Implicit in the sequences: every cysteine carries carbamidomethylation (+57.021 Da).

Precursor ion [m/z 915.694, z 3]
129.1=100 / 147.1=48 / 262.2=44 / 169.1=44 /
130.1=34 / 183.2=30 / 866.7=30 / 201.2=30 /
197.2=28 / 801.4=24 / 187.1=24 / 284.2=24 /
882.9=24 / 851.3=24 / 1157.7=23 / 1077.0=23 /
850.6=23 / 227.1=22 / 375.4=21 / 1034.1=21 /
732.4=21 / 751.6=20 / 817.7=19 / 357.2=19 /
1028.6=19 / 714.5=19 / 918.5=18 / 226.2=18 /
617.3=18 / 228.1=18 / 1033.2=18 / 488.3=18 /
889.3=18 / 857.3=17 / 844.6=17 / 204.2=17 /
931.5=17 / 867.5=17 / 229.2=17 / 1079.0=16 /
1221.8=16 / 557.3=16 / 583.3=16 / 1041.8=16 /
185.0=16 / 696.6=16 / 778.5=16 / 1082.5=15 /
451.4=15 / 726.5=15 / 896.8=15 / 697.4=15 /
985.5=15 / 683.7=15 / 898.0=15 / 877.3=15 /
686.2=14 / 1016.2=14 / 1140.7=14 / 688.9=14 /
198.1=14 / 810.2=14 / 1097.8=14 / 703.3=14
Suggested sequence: KVEEDLKADEPS[+79.9663]S[+79.9663]EES[+79.9663]DLEIDK [98%]
Modified residues: phosphorylation on S12, phosphorylation on S13 and phosphorylation on S16
Monoisotopic mass: 2744.0643 Da
Matched intensity: 29%
Backbone bonds with an ion: 6 of 21
Measured neutral mass: 2744.060 Da
Residues whose order the peaks leave open: K1-L6, K7-S16, L18-E19
Peak annotations: 129.1 -> y1-H2O | 147.1 -> y1 | 262.2 -> y2 | 375.4 -> y3 | 583.3 -> b5-H2O | 617.3 -> y5 | 714.5 -> b6 | 732.4 -> y6 | 801.4 -> y7-H3PO4 | 850.6 -> b14-H2O(2+) or y13-H2O(2+) | 1016.2 -> b17-H3PO4(2+) | 1028.6 -> b9 or y8 | 1157.7 -> b10 or y9

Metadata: In terms of species, the sample is from Homo sapiens. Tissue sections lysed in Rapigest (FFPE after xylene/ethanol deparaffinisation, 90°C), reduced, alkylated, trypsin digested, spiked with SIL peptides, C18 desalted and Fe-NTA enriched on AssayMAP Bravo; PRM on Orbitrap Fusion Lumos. Conditions of this sample: material: fresh frozen brain tissue; clinical group: normal brain. Mass spectrometer: Orbitrap Fusion Lumos. Fragment masses are of low resolution, good to about 0.5 m/z.